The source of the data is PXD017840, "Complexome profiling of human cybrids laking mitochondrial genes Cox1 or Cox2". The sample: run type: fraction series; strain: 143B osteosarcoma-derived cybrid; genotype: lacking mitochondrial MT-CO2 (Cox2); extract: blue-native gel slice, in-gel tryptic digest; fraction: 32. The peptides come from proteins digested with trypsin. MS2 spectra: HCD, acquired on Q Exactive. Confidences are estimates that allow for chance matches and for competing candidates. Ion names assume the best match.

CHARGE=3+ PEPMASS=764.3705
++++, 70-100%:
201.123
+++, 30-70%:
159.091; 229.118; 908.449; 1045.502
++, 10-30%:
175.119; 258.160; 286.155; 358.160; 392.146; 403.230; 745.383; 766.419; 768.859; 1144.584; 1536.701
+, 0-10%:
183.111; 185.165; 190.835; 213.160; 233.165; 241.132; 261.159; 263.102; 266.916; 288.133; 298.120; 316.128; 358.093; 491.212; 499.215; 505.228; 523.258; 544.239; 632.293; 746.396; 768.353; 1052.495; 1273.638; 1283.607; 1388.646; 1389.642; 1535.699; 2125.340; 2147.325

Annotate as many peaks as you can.
175.119 (y_1), 403.230 (y_3), 632.293 (y_5), 745.383 (y_6), 908.449 (y_7), 1045.502 (y_8), 523.258 (y_8 2+), 1144.584 (y_9), 1273.638 (y_10), 1388.646 (y_11), 1535.699 (y_12), 768.353 (y_12 2+), 229.118 (b_2), 358.160 (b_3), 544.239 (b_4), 286.155 (y_2-H2O), 201.123 (a_2), 185.165 (int VI-CO), 213.160 (int VI), 233.165 (int IF-CO), 261.159 (int IF), 263.102 (int FD), 288.133 (int EW-CO), 298.120 (int EW-H2O), 316.128 (int EW), 392.146 (int FDE), 491.212 (int FDEV), 505.228 (int IFDE), 159.091 (imm W), 768.859 (y_12 2+ M+1), 1389.642 (y_11 M+1)

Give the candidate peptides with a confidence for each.
1. DLEWVIFDEVHYINDVER [0.99]

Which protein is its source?
Superkiller complex protein 2 (SKIC2, Q15477), residues 416 to 433.

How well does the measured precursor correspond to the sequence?
The computed m/z is 764.3708; the error is therefore -0.4 ppm.

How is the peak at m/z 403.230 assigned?
m/z 403.230 represents y_3, namely the last 3 residues (VER), charge 1+.

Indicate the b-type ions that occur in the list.
b2, b3 and b4.